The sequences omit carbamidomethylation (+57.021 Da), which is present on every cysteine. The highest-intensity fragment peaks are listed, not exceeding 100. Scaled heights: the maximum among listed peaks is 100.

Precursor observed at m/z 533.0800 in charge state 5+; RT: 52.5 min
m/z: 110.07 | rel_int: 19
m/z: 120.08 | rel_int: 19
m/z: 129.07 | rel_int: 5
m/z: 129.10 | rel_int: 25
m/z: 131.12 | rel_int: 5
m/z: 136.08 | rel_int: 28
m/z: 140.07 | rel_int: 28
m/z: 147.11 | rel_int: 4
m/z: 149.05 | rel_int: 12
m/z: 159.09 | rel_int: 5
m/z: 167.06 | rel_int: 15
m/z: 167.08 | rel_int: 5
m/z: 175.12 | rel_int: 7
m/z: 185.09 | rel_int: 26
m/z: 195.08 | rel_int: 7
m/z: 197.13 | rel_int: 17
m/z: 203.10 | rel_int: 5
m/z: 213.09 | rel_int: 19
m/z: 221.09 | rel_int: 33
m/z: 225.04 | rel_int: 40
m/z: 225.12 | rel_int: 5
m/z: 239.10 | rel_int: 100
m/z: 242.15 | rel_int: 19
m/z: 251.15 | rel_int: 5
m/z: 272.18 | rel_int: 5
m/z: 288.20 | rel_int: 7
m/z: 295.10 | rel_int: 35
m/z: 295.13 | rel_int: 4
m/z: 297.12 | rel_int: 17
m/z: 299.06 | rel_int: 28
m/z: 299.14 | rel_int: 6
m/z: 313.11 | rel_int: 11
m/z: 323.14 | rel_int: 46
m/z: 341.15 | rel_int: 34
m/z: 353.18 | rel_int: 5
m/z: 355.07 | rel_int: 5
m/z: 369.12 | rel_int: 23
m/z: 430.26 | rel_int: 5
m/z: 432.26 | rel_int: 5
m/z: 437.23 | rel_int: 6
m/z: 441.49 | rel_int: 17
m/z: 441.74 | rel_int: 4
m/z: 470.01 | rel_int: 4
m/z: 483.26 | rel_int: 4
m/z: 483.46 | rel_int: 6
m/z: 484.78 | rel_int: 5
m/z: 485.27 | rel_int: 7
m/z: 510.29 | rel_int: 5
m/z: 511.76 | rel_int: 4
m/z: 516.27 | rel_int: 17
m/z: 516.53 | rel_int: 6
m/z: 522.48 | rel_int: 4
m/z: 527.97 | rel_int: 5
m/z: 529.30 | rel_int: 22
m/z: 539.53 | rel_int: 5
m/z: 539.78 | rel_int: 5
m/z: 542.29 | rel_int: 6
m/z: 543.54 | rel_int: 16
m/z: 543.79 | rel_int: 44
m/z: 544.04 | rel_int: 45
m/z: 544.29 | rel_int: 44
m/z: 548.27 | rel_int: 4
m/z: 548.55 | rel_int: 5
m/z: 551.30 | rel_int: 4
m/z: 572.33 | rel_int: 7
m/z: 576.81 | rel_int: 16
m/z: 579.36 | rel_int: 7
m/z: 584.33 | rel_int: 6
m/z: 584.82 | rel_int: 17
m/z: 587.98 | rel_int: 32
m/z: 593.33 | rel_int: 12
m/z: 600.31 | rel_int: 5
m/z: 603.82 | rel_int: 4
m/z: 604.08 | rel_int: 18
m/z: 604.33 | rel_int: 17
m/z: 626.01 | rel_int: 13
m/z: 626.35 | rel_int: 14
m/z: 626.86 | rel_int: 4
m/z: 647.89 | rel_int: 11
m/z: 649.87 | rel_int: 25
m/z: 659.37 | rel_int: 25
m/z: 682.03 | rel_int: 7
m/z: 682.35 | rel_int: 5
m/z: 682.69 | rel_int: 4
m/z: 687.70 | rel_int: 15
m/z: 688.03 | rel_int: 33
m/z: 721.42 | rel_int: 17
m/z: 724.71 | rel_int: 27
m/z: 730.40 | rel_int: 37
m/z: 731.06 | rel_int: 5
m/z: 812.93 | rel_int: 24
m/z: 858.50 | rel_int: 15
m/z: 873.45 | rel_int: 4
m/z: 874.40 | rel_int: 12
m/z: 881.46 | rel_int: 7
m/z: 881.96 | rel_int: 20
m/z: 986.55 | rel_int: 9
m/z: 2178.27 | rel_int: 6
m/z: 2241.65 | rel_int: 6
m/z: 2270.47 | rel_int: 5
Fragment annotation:
y1 +R 175.12
y15++ 881.96
y16+++ +L 626.01
y17+++ +W 688.03
y9-H2O++ 485.27
y11-H2O++ 584.82
y15-NH3++ 873.45
b2-H2O 213.09
b3-H2O 341.15
b7-H2O 881.46
a2 203.10
imm(H) 110.07
imm(Y) 136.08
imm(W) 159.09
Proposed sequence: ETQLQWLHYYLQAQKGMAVTPR (weak, 60%)

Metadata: Origin (species): Homo sapiens. Digestion was done with trypsin. Peptides were fragmented with HCD.